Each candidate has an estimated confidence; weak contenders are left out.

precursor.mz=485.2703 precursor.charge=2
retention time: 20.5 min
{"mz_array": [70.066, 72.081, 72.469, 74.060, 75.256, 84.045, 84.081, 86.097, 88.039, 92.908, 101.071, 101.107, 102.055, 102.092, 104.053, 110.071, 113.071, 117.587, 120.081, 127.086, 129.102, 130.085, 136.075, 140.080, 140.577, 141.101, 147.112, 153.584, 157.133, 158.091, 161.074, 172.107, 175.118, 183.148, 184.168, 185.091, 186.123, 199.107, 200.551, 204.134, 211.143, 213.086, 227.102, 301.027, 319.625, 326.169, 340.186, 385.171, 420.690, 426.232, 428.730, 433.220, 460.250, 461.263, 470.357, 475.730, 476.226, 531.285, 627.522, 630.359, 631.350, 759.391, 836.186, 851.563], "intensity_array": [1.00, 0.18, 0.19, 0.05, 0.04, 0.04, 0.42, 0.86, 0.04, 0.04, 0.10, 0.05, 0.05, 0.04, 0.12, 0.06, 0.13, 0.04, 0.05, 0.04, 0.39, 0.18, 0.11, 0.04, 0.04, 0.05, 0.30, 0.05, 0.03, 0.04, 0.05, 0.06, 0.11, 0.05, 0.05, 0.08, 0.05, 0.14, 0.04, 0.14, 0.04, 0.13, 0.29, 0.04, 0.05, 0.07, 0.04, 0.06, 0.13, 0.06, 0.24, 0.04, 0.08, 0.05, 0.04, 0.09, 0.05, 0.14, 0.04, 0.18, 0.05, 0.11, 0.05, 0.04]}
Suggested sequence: LPEVAGAQGK
Confidence in the match: very high
Modifications: none; Elemental formula: C42H72N12O14; Monoisotopic mass: 968.5291 Da; Precursor error: -3.1 ppm; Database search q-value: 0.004; From protein: Uncharacterized protein (NITMOv2_4475, A0A0K2GIZ3); Residues: 142-151; Taxon: Nitrospira moscoviensis; Neutral mass: 968.526 Da; Order taken from the database: G6-Q8
Explained peaks: {"imm. P": 70.066, "imm. V": 72.081, "imm. E-H2O": 84.045, "imm. K-NH3": 84.081, "imm. L/I": 86.097, "imm. Q": 101.071, "imm. K": 101.107, "imm. E": 102.055, "y1-H2O": 129.102, "y1-NH3": 130.085, "y1": 147.112, "a2": 183.148, "y2-H2O": 186.123, "int(PE-CO)": 199.107, "y2": 204.134, "b2": 211.143, "int(PE)": 227.102, "int(PEV)": 326.169, "b3": 340.186, "y9++": 428.730, "y5": 460.250, "y6": 531.285, "y7": 630.359, "y8": 759.391}

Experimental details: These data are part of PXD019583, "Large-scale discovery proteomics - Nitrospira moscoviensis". Species sampled: Nitrospira moscoviensis. The sample: run type: fraction series; strain: M-1; genome: NZ_CP011801.1; material: cells; medium: NOB mineral salts medium with nitrite; setting: membrane bioreactor, steady state; extract: soluble protein fraction, high pH reversed-phase fractionated; fraction: high pH fraction 2. Digest: trypsin. Measured on Q Exactive.